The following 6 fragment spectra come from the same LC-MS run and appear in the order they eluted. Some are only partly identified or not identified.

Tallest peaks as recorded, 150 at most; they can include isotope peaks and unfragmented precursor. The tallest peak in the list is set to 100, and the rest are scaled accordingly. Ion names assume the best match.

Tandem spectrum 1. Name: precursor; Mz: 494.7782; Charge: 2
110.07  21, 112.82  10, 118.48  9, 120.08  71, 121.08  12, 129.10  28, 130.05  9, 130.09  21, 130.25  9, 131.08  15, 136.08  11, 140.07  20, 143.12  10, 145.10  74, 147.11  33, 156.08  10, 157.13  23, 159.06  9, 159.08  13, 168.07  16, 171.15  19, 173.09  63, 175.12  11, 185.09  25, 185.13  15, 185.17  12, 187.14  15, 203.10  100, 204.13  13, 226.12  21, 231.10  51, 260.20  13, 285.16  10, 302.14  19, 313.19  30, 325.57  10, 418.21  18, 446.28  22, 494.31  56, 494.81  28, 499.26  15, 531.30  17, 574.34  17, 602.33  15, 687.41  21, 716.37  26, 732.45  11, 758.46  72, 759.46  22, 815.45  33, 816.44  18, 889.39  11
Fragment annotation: 147.11 [y1 +K], 260.20 [y2 +I], 446.28 [y3 +W], 574.34 [y4 +Q], 758.46 [y6 +AI], 231.10 [b2 +TE], 302.14 [b3 +A], 129.10 [y1-H2O], 130.09 [y1-NH3], 203.10 [a2], 313.19 [internal-AIQ], 759.46 [y6+i]
Call: TEAIQWIK [99%]
Backbone bonds with an ion: 6 of 7
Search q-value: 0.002

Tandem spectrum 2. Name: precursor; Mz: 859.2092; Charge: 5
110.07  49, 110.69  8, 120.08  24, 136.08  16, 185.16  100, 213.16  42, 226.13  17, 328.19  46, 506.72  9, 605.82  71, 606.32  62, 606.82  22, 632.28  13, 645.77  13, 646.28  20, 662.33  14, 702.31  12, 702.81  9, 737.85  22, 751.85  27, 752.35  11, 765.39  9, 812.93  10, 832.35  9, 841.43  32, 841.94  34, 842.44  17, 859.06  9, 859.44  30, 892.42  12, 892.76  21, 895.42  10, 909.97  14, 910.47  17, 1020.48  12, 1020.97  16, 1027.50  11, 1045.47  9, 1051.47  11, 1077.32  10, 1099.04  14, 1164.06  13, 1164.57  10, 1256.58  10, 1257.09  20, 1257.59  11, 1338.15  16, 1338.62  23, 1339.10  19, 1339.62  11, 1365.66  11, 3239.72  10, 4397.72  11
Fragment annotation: 605.82 [y10^2], 812.93 [y14^2], 841.43 [y15^2 +G], 909.97 [y16^2 +H], 1099.04 [y20^2], 1256.58 [y23^2 +GEE], 1338.15 [y24^2 +Y], 892.42 [y24^3], 213.16 [b2 +VL], 328.19 [b3 +D], 1365.66 [b12], 751.85 [b13^2 +H], 185.16 [a2], 110.07 [Imm-H], 120.08 [Imm-F], 136.08 [Imm-Y], 606.32 [y10^2+i], 606.82 [y10^2+2i], 752.35 [b13^2+i], 841.94 [y15^2+i], 842.44 [y15^2+2i], 892.76 [y24^3+i], 910.47 [y16^2+i]
Call: VLDYDTSHIYTGHIYGEEGSFSHGSVIDGRFEGFIQTR picked at isotope +2 [90%]
Backbone bonds with an ion: 11 of 37
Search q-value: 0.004

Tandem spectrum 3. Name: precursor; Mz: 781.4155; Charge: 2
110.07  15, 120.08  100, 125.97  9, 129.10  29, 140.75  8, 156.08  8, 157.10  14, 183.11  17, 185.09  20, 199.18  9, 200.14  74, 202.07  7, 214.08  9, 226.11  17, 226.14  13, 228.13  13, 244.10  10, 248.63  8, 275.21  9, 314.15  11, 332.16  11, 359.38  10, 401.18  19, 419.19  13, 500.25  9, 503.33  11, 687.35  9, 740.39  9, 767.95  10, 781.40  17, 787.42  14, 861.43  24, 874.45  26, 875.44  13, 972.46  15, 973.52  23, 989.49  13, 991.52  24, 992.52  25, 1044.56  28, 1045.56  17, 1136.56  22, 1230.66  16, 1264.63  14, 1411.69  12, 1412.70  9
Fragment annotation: 787.42 [y7], 874.45 [y8 +S], 973.52 [y9 +V], 1044.56 [y10 +A], 1230.66 [y12 +SV], 185.09 [b2 +SP], 332.16 [b3 +F], 419.19 [b4 +S], 129.10 [y1-H2O], 314.15 [b3-H2O], 401.18 [b4-H2O], 500.25 [b5-H2O], 157.10 [a2], 120.08 [Imm-F], 1045.56 [y10+i]
Call: SPFSVAVSPSLDLS(+27.99)K [45%]; else SPFSVAVSPS(+27.99)LDLSK [40%]

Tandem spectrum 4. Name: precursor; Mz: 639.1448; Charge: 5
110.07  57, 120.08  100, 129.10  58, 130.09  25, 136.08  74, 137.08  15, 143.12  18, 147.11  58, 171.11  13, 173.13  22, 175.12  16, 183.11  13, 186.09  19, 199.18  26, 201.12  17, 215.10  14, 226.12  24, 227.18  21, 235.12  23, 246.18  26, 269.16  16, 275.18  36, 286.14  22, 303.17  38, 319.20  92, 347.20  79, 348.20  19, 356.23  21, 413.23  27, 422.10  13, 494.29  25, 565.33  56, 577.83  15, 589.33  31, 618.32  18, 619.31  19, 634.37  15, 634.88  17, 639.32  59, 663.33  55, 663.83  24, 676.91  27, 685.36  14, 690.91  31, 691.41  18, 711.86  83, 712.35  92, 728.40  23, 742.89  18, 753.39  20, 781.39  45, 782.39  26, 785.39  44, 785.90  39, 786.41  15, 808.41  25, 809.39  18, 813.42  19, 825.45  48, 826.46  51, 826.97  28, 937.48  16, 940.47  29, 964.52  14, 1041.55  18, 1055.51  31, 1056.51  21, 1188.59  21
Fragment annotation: 147.11 [y1 +K], 246.18 [y2 +V], 494.29 [y4 +TF], 565.33 [y5 +A], 728.40 [y6 +Y], 825.45 [y7 +P], 413.23 [y7^2], 940.47 [y8 +D], 1055.51 [y9 +D], 356.23 [b3 +KNI], 577.83 [b10^2], 634.37 [b11^2 +I], 690.91 [b12^2 +L], 826.46 [b15^2 +VGD], 129.10 [y1-H2O], 130.09 [y1-NH3], 808.41 [y7-NH3], 619.31 [y11-H2O^2], 711.86 [y13-H2O^2], 712.35 [y13-NH3^2], 226.12 [b2-NH3], 173.13 [internal-TV-CO], 183.11 [internal-TV-H2O], 186.09 [internal-GQ], 199.18 [internal-II-CO], 201.12 [internal-TV], 215.10 [internal-DV], 227.18 [internal-II], 120.08 [Imm-F], 136.08 [Imm-Y], 137.08 [Imm-Y+i], 826.97 [b15^2+i], 1056.51 [y9+i]
Call: KNIILEEGKEILVGDVGQTVDDPYATFVK picked at isotope +1 [90%]
Backbone bonds with an ion: 13 of 28
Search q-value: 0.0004

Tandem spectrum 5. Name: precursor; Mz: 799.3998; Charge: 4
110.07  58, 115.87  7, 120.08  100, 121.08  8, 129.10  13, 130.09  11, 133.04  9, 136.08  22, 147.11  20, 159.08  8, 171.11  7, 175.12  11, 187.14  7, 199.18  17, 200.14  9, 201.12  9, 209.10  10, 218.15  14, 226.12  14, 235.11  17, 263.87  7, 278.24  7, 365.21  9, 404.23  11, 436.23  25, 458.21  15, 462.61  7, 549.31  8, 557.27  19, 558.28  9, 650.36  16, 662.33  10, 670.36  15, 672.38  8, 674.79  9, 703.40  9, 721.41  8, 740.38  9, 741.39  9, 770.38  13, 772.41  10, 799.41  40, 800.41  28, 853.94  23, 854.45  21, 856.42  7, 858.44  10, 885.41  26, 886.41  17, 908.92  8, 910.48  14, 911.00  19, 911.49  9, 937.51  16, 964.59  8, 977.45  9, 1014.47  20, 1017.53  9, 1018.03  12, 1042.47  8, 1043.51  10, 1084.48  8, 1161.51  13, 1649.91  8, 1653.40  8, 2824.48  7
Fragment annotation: 147.11 [y1 +K], 218.15 [y2 +A], 365.21 [y3 +F], 770.38 [y6 +NYQ], 885.41 [y7 +D], 1014.47 [y8 +E], 1161.51 [y9 +F], 436.23 [b4], 549.31 [b5 +L], 650.36 [b6 +T], 721.41 [b7 +A], 853.94 [b16^2], 910.48 [b17^2 +L], 1017.53 [b19^2 +VD], 129.10 [y1-H2O], 130.09 [y1-NH3], 201.12 [y2-NH3], 703.40 [b7-H2O], 200.14 [a2], 159.08 [internal-GT], 209.10 [internal-HA], 110.07 [Imm-H], 120.08 [Imm-F], 136.08 [Imm-Y], 121.08 [Imm-F+i], 854.45 [b16^2+i], 886.41 [y7+i], 1018.03 [b19^2+i]
Call: NIHALTAQGTSELRVDLVDFEDNYQFAK [90%]
Backbone bonds with an ion: 13 of 27
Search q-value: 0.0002

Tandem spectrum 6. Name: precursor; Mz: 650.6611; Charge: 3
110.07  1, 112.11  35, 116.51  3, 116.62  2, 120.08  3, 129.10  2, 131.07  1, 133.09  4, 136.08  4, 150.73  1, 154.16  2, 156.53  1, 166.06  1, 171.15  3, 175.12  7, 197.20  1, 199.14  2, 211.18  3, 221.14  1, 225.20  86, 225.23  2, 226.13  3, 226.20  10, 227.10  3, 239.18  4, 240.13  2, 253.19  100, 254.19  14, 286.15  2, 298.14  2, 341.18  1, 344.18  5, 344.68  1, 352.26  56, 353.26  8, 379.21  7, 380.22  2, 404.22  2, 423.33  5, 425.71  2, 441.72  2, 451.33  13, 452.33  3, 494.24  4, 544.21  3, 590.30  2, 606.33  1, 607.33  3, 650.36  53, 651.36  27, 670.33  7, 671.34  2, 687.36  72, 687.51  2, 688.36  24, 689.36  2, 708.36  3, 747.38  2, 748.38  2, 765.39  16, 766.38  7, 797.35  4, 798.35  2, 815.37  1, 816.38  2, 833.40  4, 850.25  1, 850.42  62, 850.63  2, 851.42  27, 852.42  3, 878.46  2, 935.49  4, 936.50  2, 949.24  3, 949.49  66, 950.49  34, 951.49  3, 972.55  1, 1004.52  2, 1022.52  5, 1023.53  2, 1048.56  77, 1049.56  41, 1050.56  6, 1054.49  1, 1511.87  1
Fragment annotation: 175.12 [y1 +R], 379.21 [y3 +GF], 494.24 [y4 +D], 607.33 [y5 +L], 708.36 [y6 +T], 765.39 [y7 +G], 878.46 [y8 +I], 935.49 [y9 +G], 1022.52 [y10 +S], 227.10 [b2 +PE], 298.14 [b3 +A], 544.21 [b5 +MD], 815.37 [b8 +LGT], 590.30 [y5-NH3], 747.38 [y7-H2O], 1004.52 [y10-H2O], 797.35 [b8-H2O], 1054.49 [b11-H2O], 120.08 [Imm-F], 380.22 [y3+i], 798.35 [b8-H2O+i], 936.50 [y9+i]
Call: PEAMDLGTLSGIGTLDGFR [90%]
Backbone bonds with an ion: 13 of 18
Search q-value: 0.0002

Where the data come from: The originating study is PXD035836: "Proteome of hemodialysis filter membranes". The biological material was derived from Homo sapiens. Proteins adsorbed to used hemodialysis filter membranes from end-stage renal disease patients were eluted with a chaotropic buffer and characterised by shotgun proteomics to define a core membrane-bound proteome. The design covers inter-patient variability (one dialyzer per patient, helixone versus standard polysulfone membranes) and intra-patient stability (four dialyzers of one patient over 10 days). Conditions of this sample: material: hemodialysis membrane eluate; clinical group: end stage renal disease; treatment: hemodialysis; extract: chaotropic buffer elution; time: day 9; method: Orbitrap Exploris 480 with FAIMS. Digest: trypsin. Which fragmentation method? HCD.